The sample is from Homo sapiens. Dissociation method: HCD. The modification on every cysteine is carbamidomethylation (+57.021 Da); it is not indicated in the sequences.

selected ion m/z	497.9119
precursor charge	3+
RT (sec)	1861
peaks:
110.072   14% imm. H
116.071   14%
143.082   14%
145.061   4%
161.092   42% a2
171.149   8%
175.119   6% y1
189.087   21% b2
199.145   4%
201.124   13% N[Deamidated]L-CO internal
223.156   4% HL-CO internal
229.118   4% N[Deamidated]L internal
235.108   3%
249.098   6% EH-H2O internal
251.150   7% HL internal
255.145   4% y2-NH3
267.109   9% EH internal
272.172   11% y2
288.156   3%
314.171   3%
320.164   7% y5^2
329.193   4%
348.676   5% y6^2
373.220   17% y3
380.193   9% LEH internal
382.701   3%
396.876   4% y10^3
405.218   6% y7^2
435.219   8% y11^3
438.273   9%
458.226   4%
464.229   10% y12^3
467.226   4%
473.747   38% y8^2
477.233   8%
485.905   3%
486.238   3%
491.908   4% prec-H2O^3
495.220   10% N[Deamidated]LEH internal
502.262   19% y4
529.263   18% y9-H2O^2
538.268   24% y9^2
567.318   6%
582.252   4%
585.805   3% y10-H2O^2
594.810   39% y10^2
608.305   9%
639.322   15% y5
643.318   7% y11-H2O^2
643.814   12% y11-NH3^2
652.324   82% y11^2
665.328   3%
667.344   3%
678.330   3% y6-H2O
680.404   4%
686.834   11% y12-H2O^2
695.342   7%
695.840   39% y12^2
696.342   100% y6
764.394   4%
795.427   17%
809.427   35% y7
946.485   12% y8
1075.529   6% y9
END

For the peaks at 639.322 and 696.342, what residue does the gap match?
The residue matching the gap of 57.020 is glycine (G), residue mass 57.021.

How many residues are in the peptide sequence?
The peptide is 13 residues long.

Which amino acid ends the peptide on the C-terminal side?
R, arginine.

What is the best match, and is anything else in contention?
TSN[Deamidated]LEHLGHETPR
Probability correct: 0.99